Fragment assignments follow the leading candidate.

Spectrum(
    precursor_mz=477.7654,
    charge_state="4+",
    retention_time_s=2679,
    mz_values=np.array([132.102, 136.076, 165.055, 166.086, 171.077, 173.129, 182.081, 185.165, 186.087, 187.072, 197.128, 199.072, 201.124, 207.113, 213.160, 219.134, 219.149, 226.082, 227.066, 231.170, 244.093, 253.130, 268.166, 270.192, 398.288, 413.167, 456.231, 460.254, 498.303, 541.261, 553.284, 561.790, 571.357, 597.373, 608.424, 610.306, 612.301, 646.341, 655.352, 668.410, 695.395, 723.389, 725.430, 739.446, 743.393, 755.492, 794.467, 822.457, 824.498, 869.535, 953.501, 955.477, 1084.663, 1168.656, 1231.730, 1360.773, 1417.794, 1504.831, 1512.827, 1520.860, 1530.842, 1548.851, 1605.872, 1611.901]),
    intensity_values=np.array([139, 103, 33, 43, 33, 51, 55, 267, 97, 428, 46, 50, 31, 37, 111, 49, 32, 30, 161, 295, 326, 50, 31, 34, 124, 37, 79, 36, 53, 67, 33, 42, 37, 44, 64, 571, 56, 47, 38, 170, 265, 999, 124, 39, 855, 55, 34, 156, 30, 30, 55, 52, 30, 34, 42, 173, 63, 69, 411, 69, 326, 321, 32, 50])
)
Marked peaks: {"y2-17": 187.072, "b13-18": 1530.842, "y3-17": 244.093, "b13": 1548.851, "b11": 1360.773, "b3": 398.288, "y2-18": 186.087, "a13": 1520.860, "b5": 608.424, "b6": 755.492, "b10": 1231.730, "b2": 270.192, "b7": 869.535, "b9": 1084.663}
Shortlist:
#1 RLKPLFNKSFESTVGQG	99%
Theoretical neutral mass: 1907.0265 Da | Mass error: +3.1 ppm | Intensity explained: 25% | Measured neutral mass: 1907.032 Da | Residues whose order the peaks leave open: R1-L2, P4-L5, K8-S9, S12-T13, V14-G17

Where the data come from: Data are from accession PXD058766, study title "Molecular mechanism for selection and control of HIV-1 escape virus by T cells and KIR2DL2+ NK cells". The study's record names Homo sapiens and Human immunodeficiency virus 1. Sample conditions: strain: CD4.221-C*12:02; material: B lymphoblastoid cells; treatment: HIV-1 NL4-3 PolV472A infection; genotype: virus Pol V472A mutant; time: 3 days post infection; extract: HLA class I peptides (W6/32 immunoprecipitation); fraction: odd fraction pool. Sample preparation did not include digestion with a protease. The instrument was Q Exactive HF.